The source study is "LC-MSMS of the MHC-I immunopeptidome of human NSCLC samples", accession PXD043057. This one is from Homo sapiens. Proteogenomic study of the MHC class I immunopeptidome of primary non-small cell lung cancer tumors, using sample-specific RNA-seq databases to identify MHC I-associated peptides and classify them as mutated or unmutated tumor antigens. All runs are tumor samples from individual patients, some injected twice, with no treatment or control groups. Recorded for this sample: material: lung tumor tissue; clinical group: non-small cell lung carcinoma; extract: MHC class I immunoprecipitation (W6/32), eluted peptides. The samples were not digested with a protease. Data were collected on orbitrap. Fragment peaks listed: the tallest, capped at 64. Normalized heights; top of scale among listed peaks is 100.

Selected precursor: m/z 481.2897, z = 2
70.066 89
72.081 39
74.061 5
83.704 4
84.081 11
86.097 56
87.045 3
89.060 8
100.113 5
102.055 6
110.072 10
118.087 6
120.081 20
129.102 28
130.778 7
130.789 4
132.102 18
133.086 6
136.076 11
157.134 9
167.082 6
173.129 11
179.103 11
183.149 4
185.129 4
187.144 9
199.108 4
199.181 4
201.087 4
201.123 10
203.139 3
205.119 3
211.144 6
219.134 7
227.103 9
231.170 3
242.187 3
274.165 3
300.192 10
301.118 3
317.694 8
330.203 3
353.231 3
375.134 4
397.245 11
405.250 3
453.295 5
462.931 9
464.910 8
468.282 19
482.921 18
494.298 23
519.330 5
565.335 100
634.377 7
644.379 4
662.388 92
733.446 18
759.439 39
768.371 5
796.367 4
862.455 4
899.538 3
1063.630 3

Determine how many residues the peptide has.
Residues: 9.

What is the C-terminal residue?
Alanine (A).

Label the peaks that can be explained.
203.139 → y2 +LA
300.192 → y3 +P
397.245 → y4 +P
494.298 → y5 +P
242.187 → b2 +KL
468.282 → b4 +PE
565.335 → b5 +P
662.388 → b6 +P
759.439 → b7 +P
185.129 → y2-18
274.165 → b5-18^2+
644.379 → b6-18
183.149 → int(LP-28)
199.108 → int(PE-28)
211.144 → int(LP)
227.103 → int(PE)
405.250 → int(PPPL)
70.066 → imm(P)
84.081 → imm(K-17)
86.097 → imm(L/I)
102.055 → imm(E)

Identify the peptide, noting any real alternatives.
1. KLPEPPPLA (very high)

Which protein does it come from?
Endogenous retrovirus group 3 member 1 Env polyprotein (ERV3-1, Q14264), residues 264 to 272.

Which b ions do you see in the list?
b2, b4, b5, b6 and b7.

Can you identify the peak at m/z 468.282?
The peak at m/z 468.282 is b4: the first 4 residues (KLPE), charge 1+.

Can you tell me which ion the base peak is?
At m/z 565.335 the ion is b5, which denotes the first 5 residues (KLPEP), charge 1+.